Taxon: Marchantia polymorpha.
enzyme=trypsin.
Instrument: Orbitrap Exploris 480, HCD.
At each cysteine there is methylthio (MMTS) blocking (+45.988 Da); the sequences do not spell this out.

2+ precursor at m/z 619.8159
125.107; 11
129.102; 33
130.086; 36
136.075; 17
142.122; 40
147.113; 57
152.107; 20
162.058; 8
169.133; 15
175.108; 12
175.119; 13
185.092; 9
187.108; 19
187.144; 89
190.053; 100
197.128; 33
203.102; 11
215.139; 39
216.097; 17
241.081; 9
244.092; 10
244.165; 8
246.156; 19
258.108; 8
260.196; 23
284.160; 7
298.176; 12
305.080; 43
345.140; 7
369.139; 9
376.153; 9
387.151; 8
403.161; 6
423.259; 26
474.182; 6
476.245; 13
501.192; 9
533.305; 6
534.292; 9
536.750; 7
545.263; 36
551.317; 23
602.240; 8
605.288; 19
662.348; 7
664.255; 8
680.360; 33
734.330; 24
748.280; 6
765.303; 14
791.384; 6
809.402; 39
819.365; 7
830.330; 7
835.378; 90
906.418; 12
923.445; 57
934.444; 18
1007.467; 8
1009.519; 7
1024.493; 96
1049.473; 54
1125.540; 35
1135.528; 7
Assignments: {"147.113": "y1 +K", "260.196": "y2 +I", "423.259": "y3 +Y", "551.317": "y4 +Q", "680.360": "y5 +E", "809.402": "y6 +E", "923.445": "y7 +N", "1024.493": "y8 +T", "1125.540": "y9 +T", "215.139": "b2 +LT", "129.102": "y1-H2O", "130.086": "y1-NH3", "533.305": "y4-H2O", "534.292": "y4-NH3", "662.348": "y5-H2O", "791.384": "y6-H2O", "906.418": "y7-NH3", "1007.467": "y8-NH3", "197.128": "b2-H2O", "298.176": "b3-H2O", "187.144": "a2", "175.108": "TT-CO internal", "185.092": "TT-H2O internal", "203.102": "TT internal", "216.097": "TN internal", "244.092": "NE internal", "258.108": "EQ internal", "345.140": "TNE internal", "369.139": "EEQ-H2O internal", "387.151": "EEQ internal", "474.182": "TNEE internal", "501.192": "NEEQ internal", "136.075": "immonium Y"}
Putative peptide: LTTNEEQYIK (99%)
Molecular formula: C54H87N13O20 | Monoisotopic mass: 1237.6190 Da | Precursor mass error: -1.4 ppm | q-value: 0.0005 | Source protein: Transmembrane protein (Mp_6g14800, A0AAF6BS42) | Species: Marchantia polymorpha | Residues the ladder does not order: none